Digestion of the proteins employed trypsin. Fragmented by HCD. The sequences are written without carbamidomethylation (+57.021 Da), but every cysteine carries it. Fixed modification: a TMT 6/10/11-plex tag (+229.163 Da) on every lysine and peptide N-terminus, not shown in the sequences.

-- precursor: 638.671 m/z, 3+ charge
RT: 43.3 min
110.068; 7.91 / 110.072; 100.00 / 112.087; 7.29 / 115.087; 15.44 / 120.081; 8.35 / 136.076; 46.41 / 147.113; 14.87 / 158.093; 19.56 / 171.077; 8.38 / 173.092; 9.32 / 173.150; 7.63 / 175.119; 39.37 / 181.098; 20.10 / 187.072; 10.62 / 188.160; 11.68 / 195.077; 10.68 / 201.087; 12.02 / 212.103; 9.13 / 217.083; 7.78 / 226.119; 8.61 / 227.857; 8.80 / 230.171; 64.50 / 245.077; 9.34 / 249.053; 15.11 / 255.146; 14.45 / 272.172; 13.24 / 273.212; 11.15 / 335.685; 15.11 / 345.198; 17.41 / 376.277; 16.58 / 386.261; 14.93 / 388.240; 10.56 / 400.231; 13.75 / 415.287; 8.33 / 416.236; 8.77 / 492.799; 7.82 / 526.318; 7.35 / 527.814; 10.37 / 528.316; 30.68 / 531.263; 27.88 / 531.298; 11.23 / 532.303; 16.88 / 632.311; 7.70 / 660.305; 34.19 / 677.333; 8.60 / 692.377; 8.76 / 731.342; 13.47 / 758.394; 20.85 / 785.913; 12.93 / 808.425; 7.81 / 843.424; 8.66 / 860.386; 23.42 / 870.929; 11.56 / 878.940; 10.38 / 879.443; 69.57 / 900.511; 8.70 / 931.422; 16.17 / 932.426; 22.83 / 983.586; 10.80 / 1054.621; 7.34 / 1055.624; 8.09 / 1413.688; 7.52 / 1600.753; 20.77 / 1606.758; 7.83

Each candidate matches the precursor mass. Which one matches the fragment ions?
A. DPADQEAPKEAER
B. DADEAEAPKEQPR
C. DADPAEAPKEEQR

B. Matched ions (b and y): 2 for A, 14 for B and 5 for C.

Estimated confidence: 0.99
Annotated peaks: 230.171: whole tag, 175.119: y1, 660.305: b4, 531.263: b3, 860.386: b6, 158.093: y1-NH3, 345.198: b1, 931.422: b7, 255.146: y2-NH3, 400.231: y3, 731.342: b5, 272.172: y2, 983.586: y6, 388.240: a2, 527.814: y7^2+, 416.236: b2, 692.377: y10^2+, 1055.624: y7 isotope, 632.311: a4, 1054.621: y7, 112.087: Imm-R-NH3